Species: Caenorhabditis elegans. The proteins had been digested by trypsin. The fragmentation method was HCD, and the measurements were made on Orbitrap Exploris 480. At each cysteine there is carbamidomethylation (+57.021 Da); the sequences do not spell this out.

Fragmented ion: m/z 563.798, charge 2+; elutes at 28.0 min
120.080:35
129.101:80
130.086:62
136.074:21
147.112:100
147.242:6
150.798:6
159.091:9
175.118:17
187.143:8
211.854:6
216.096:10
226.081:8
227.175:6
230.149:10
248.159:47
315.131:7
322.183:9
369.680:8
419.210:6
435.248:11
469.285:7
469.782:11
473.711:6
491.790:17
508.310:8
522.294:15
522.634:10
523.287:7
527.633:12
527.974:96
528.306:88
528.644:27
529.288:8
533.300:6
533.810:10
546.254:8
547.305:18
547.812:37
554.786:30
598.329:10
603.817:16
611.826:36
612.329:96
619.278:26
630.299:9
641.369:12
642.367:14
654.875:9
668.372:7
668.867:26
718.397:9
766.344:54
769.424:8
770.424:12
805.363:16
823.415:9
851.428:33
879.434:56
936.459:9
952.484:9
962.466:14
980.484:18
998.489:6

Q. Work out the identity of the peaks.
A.
y1+ +K 147.112
y2+ +T 248.159
y4+ +FL 508.310
y7+ +DAE 823.415
b5+ 619.278
b6+ +F 766.344
b7+ +L 879.434
b8+ +T 980.484
y1-H2O+ 129.101
y1-NH3+ 130.086
y2-H2O+ 230.149
b8-H2O+ 962.466
a8+ 952.484
precursor-H2O++ 554.786
imm. F 120.080

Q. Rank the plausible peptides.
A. FRDAEFLTK
Posterior probability: 0.99

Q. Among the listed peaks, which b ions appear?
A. b5, b6, b7 and b8.